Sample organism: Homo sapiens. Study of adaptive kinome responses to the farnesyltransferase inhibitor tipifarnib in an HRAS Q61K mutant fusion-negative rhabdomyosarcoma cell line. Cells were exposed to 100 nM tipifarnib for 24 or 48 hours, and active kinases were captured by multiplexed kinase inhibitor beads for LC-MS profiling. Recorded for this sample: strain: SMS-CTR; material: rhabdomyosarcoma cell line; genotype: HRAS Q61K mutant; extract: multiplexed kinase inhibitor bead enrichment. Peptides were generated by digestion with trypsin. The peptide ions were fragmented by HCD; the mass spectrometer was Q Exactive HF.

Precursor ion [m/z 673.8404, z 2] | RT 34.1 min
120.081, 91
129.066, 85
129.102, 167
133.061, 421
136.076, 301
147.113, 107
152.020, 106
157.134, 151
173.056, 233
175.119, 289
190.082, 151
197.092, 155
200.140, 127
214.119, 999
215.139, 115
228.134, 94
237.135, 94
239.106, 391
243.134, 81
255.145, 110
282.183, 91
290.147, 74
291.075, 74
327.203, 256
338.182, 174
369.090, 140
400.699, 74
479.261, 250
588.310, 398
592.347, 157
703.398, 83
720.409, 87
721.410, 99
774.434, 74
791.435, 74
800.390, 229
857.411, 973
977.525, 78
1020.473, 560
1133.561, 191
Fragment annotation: 175.119 is y1 +R | 290.147 is y2 +D | 588.310 is y5 +AQV | 800.390 is y7 +PD | 400.699 is y7++ | 857.411 is y8 +G | 1020.473 is y9 +Y | 1133.561 is y10 +L | 214.119 is b2 +VN | 327.203 is b3 +L | 197.092 is b2-NH3 | 200.140 is int(NL-CO) | 228.134 is int(NL) | 136.076 is immonium Y
Candidate: VNLYGPDAQVDR
Estimated probability: 99%
Runners-up: none close
Monoisotopic mass: 1345.6626 Da | Precursor mass error: +2.7 ppm | Share of listed intensity explained: 56% | Bond coverage: 7 of 11 | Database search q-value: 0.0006 | Protein match: DNA-dependent protein kinase catalytic subunit (PRKDC, P78527) | Residues: 1434-1445 | Residues the ladder does not order: V1-N2, P6-D7, A8-V10